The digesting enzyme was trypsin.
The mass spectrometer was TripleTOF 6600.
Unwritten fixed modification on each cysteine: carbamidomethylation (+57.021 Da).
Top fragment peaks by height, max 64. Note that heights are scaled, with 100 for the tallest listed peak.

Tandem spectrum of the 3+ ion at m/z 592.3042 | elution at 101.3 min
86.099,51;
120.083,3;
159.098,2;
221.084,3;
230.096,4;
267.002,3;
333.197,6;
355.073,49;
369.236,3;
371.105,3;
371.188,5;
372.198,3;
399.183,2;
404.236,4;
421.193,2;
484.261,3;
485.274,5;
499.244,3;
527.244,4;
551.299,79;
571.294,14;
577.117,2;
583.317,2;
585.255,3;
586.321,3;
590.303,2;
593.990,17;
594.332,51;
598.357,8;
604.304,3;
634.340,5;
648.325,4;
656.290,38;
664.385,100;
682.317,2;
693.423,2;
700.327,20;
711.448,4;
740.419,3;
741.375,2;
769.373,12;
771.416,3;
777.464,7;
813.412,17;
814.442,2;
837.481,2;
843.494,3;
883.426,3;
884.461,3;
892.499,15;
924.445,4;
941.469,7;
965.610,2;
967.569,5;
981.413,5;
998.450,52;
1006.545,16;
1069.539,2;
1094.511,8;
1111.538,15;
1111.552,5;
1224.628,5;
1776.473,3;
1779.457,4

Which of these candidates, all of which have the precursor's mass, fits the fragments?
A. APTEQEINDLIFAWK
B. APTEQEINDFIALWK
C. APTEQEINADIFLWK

Choose A, APTEQEINDLIFAWK. b and y ion matches: 15 for A, 10 for B and 8 for C.

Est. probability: 99%
Annotated peaks:
mz,ion
664.385,y5
551.299,y4
998.450,b9
86.099,L/I immonium
656.290,b6
1006.545,y8
892.499,y7
1111.538,b10
769.373,b7
1094.511,b10-NH3
777.464,y6
333.197,y2
1224.628,b11
981.413,b9-NH3
404.236,y3
527.244,b5
883.426,b8
120.083,F immonium
585.255,int PTEQE
399.183,b4